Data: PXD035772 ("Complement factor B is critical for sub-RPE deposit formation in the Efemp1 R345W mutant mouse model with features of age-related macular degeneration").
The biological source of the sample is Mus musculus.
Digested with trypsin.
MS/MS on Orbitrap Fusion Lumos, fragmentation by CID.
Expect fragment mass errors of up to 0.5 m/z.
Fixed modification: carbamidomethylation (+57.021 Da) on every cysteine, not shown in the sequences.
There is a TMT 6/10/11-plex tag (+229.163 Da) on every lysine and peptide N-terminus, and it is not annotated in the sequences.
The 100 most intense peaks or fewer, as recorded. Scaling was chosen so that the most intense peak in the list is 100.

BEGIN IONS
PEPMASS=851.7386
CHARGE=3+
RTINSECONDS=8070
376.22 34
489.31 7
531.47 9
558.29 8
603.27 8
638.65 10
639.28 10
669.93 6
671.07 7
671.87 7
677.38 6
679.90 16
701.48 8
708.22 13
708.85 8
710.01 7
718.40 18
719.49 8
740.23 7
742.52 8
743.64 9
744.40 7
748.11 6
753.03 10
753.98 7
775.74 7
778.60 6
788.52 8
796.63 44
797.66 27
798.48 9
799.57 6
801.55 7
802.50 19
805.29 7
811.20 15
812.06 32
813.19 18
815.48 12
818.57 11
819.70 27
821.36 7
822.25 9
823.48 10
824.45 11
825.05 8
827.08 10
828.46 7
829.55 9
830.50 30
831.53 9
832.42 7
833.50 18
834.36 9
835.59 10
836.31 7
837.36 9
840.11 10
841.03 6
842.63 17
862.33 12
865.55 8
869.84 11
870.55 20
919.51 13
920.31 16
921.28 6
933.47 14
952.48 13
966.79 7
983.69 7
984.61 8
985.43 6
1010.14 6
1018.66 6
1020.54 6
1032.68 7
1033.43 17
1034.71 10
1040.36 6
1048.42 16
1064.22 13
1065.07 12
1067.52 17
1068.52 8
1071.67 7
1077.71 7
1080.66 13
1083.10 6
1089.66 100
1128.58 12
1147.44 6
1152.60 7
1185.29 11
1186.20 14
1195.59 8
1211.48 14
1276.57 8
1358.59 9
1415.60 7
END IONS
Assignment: W(kyn)EQGQADYM(ox)GADSFDNIK
Estimated confidence: 0.85
PTMs: oxidation to kynurenine on W1 and oxidation on M9
Molecular formula: C105[13C]8H167N25[15N]2O38S
Monoisotopic mass: 2552.1895 Da
Share of listed intensity explained: 31%
Bond coverage: 14 of 17
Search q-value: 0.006
Taxon: Mus musculus
Measured neutral mass: 2552.194 Da
Explained peaks: 376.22 (y_1) | 489.31 (y_2) | 603.27 (y_3) | 718.40 (y_4) | 865.55 (y_5) | 952.48 (y_6) | 1067.52 (y_7) | 1195.59 (y_9) | 671.87 (y_10 2+) | 677.38 (b_3) | 862.33 (b_5) | 933.47 (b_6) | 1048.42 (b_7) | 1211.48 (b_8) | 1358.59 (b_9) | 679.90 (b_9 2+) | 1415.60 (b_10) | 708.22 (b_10 2+) | 1033.43 (b_16 2+) | 1089.66 (b_17 2+) | 1080.66 (b_17-H2O 2+) | 719.49 (y_4 isotope) | 1068.52 (y_7 isotope)